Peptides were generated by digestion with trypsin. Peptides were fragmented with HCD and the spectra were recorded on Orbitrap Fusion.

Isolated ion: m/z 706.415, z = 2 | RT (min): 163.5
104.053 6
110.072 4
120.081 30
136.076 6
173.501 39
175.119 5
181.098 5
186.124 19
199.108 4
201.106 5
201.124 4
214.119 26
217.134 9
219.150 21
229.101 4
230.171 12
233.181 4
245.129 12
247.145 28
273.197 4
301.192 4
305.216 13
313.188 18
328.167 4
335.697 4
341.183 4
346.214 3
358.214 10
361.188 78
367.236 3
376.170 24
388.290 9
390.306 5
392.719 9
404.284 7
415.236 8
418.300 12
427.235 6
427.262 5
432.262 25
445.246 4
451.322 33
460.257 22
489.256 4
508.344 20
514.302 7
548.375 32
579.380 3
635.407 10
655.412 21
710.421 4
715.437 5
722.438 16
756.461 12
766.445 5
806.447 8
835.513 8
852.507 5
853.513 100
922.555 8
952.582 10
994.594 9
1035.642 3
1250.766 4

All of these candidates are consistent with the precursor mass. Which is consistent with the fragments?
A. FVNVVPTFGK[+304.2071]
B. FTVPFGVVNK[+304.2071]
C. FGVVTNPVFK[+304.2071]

A, namely FVNVVPTFGK[+304.2071]. The counts of b and y ions that match are 10 for A, 2 for B and 1 for C.

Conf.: almost certain
Fragment ions: 120.081 = imm F; 181.098 = int. PT-H2O; 186.124 = int. VN-CO; 199.108 = int. PT; 214.119 = int. VN; 219.150 = a2+; 247.145 = b2+; 305.216 = whole tag; 313.188 = int. VNV; 361.188 = b3+; 427.262 = y5++; 432.262 = a4+; 445.246 = int. VPTF; 451.322 = y1+; 460.257 = b4+; 508.344 = y2+; 655.412 = y3+; 756.461 = y4+; 853.513 = y5+; 952.582 = y6+